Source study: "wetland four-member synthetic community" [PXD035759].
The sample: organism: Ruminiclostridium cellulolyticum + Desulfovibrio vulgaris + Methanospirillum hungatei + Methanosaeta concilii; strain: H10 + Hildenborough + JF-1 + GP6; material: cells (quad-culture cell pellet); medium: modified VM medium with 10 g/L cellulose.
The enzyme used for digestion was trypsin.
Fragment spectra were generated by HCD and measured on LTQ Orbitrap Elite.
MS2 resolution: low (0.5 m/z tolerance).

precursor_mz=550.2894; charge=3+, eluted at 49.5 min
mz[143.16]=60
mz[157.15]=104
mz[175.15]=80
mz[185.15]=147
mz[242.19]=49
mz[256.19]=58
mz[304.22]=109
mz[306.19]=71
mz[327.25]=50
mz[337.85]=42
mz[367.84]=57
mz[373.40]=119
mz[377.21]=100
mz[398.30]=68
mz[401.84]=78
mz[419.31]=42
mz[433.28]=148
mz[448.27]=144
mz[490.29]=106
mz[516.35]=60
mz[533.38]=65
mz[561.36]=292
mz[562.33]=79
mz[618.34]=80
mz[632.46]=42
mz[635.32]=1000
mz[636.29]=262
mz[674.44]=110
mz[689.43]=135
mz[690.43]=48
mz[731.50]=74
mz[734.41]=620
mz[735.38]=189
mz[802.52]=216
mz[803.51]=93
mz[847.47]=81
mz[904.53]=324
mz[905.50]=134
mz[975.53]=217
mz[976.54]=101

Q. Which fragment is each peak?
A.
175.15 y1
304.22 y2
433.28 y3
635.32 y5
734.41 y6
367.84 y6++
847.47 y7
904.53 y8
975.53 y9
185.15 b2
256.19 b3
327.25 b4
490.29 b5
561.36 b6
674.44 b7
373.40 b8++
802.52 b9
401.84 b9++
618.34 y5-NH3
533.38 a6
157.15 a2 or y1-H2O
562.33 b6 isotope
636.29 y5 isotope
735.38 y6 isotope
803.51 b9 isotope
905.50 y8 isotope
976.54 y9 isotope

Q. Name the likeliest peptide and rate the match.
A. IAAAYAIAGLVSDEER
Match confidence: 0.99

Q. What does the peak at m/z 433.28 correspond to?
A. The peak at m/z 433.28 is the ion y3, which here means the last 3 residues (EER), charge 1+.

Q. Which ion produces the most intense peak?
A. Peak m/z 635.32 -> y5: the last 5 residues (SDEER), charge 1+.

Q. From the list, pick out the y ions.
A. y1, y2, y3, y5, y6, y7, y8 and y9.